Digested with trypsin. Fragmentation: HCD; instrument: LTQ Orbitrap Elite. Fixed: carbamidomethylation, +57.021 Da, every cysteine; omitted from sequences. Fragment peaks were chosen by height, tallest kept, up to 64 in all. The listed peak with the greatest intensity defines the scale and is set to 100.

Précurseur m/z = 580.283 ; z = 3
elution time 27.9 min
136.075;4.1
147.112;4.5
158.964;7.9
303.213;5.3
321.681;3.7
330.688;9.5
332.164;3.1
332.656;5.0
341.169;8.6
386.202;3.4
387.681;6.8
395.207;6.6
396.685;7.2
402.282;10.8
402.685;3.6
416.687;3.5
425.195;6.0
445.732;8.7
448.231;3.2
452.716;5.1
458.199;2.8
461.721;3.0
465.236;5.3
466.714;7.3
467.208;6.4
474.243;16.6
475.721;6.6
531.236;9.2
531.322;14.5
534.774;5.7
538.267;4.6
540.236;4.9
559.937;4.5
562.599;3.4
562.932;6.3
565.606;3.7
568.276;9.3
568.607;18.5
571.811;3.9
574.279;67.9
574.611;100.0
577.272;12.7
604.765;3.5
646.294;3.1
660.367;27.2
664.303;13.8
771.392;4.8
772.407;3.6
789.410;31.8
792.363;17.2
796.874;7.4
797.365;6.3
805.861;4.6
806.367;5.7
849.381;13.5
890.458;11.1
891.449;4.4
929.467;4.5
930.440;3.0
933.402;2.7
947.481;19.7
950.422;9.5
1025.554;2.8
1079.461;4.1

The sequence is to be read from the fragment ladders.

Precursor m/z 580.283 at 3+ works out to 1737.827 Da neutral mass.

y series, read from the C-terminus, beginning at water plus a proton (19.018):
y1 147.112: +128.094 = K
y2 303.213: +156.101 = R
y3 402.282: +99.069 = V
y4 531.322: +129.040 = E
y5 660.367: +129.045 = E
y6 789.410: +129.043 = E
y7 890.458: +101.048 = T
y8 947.481: +57.023 = G
Last y -> MH+ (whole peptide): 791.35 = a gap, not read here

b ladder as read from the N-terminus, with a proton (1.007) as the base:
b ion 448.231: +447.224 = a gap, not read here
b ion 577.272: +129.041 = E
b ion 664.303: +87.031 = S
b ion 792.363: +128.060 = Q
b ion 849.381: +57.018 = G
b ion 950.422: +101.041 = T
b ion 1079.461: +129.039 = E

Result: <gap 447.224>ESQGTEEEVRK, incomplete where a mass is shown.

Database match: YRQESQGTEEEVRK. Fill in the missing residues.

447.224 = YRQ (calculated 447.223)
The whole peptide comes to 1737.828 Da, against 1737.827 measured.

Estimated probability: 98%
Fragment annotation:
m/z 136.075: imm Y
m/z 147.112: y1
m/z 303.213: y2
m/z 321.681: y5-18^2+
m/z 330.688: y5^2+
m/z 332.656: b5^2+
m/z 386.202: y6-18^2+
m/z 387.681: b6-18^2+
m/z 395.207: y6^2+
m/z 396.685: b6^2+
m/z 402.282: y3
m/z 416.687: b7-17^2+
m/z 425.195: b7^2+
m/z 445.732: y7^2+
m/z 448.231: b3
m/z 465.236: y8-18^2+
m/z 466.714: b8-18^2+
m/z 467.208: b8-17^2+
m/z 474.243: y8^2+
m/z 475.721: b8^2+
m/z 531.236: b9-18^2+
m/z 531.322: y4
m/z 538.267: y9^2+
m/z 540.236: b9^2+
m/z 574.279: precursor-18^3+
m/z 574.611: precursor-17^3+
m/z 577.272: b4
m/z 604.765: b10^2+
m/z 646.294: b5-18
m/z 660.367: y5
m/z 664.303: b5
m/z 771.392: y6-18
m/z 789.410: y6
m/z 792.363: b6
m/z 796.874: b13^2+
m/z 849.381: b7
m/z 890.458: y7
m/z 929.467: y8-18
m/z 930.440: y8-17
m/z 933.402: b8-17
m/z 947.481: y8
m/z 950.422: b8
m/z 1079.461: b9